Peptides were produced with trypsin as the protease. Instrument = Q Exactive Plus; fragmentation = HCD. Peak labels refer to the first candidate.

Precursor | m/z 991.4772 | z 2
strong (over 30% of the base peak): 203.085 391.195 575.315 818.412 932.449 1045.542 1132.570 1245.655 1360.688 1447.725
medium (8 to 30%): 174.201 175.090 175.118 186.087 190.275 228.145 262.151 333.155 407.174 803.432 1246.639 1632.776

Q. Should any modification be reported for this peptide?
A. Negative.

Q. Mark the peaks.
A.
175.118	y1 +R
262.151	y2 +S
391.195	y3 +E
575.315	y5 +AI
818.412	y7 +GW
932.449	y8 +N
1045.542	y9 +I
1132.570	y10 +S
1245.655	y11 +L
1360.688	y12 +D
1447.725	y13 +S
1632.776	y15 +GQ
203.085	b2 +MA
407.174	b4 +FG
175.090	a2
186.087	int. GQ
333.155	int. FGQ

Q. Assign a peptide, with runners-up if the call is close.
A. MAFGQSDLSINGWAIESR - 0.99